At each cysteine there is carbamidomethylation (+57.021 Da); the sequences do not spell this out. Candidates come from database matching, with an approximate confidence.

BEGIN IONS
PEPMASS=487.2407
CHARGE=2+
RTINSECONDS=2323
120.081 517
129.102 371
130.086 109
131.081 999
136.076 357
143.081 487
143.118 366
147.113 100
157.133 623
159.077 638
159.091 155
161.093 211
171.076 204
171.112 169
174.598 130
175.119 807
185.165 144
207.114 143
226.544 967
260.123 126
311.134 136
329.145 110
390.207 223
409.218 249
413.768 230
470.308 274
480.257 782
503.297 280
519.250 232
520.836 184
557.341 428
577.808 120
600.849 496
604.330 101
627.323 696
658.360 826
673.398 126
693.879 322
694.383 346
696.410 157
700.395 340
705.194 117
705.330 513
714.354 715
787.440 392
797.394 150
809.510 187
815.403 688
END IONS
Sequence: SATSFAFSR - 0.99
Mods: none; Formula: C43H64N12O14; Monoisotopic mass: 972.4665 Da; Mass error: +0.4 ppm; Backbone bonds with an ion: 6 of 8; From protein: Vesicular-fusion protein SEC18 (FOMPIDRAFT_1037363, S8E611); Precursor neutral mass: 972.467 Da
Peak assignments:
ion	m/z
a2	131.081
y1	175.119
y4	480.257
y6	714.354
y5	627.323
y7	815.403
b2	159.077
imm F	120.081
y3	409.218
y7-H2O	797.394
b3	260.123
b4-H2O	329.145

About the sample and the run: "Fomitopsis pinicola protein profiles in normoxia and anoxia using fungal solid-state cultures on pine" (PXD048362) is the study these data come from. Source organism: Fomitopsis pinicola. Digest: trypsin. Tandem mass spectra were obtained on Orbitrap Exploris 480.